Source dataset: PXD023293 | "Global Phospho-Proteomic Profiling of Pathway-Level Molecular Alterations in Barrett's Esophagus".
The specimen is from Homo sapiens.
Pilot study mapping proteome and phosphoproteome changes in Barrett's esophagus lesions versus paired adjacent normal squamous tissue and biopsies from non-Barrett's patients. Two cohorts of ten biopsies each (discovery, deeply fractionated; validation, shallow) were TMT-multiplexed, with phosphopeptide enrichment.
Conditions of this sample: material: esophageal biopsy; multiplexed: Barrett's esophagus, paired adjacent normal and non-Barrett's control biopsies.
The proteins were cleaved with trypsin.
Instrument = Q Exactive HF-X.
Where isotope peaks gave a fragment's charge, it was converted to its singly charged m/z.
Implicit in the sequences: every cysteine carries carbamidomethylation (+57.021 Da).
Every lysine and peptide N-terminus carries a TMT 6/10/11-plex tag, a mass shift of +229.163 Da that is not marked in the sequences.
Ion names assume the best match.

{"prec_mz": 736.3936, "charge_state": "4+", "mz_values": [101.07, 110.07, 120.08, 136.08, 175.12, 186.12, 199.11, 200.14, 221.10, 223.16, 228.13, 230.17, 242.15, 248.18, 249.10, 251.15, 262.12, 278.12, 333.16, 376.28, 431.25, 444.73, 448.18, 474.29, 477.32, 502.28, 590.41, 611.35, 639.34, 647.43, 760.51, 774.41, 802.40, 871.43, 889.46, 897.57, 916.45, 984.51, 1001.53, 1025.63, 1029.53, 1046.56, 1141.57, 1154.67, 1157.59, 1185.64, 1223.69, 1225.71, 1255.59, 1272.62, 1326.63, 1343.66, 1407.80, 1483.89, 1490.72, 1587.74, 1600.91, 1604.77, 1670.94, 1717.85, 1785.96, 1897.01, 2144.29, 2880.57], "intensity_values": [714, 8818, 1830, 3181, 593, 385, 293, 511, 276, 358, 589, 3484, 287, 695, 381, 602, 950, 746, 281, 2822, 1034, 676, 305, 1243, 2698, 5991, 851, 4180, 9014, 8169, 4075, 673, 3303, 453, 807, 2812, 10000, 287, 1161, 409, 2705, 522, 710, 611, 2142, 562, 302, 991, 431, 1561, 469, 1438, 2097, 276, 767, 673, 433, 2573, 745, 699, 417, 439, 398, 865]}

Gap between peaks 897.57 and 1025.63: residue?
Observed 128.06, residue mass 128.06, matched to glutamine (Q).

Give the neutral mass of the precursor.
2941.545 Da, obtained as 4 × (m/z − 1.00728).

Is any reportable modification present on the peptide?
Yes, it is modified: deamidation on N9.

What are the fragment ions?
376.28 y1 +K; 477.32 y2 +T; 590.41 y3 +L; 647.43 y4 +G; 760.51 y5 +L; 897.57 y6 +H; 1025.63 y7 +Q; 1154.67 y8 +E; 1225.71 y9 +A; 1670.94 y13; 1785.96 y14 +N[Deamidated]; 431.25 b2 +SN; 502.28 b3 +A; 639.34 b4 +H; 802.40 b5 +Y; 916.45 b6 +N; 1029.53 b7 +L; 1157.59 b8 +Q; 1272.62 b9 +N[Deamidated]; 1343.66 b10 +A; 1490.72 b11 +F; 1604.77 b12 +N; 1717.85 b13 +L; 1897.01 y15-NH3; 1255.59 b9-NH3; 1326.63 b10-NH3; 1587.74 b12-NH3; 474.29 a3; 611.35 a4; 774.41 a5; 1001.53 a7; 200.14 NL-CO internal; 223.16 HL-CO internal; 228.13 NL internal; 242.15 LQ internal; 251.15 HL internal; 262.12 FN internal; 278.12 YN internal; 333.16 AFN internal; 448.18 N[Deamidated]AFN internal; 101.07 imm(Q); 110.07 imm(H); 120.08 imm(F); 136.08 imm(Y); 230.17 whole tag

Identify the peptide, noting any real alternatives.
SNAHYNLQN[Deamidated]AFNLAEQHLGLTK [99%]

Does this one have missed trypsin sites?
None were missed.

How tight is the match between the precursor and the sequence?
The m/z calculates to 736.3936, so the error is 0.0 ppm.

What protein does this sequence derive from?
Spectrin beta chain, non-erythrocytic 1 (SPTBN1, Q01082), residues 228 to 249.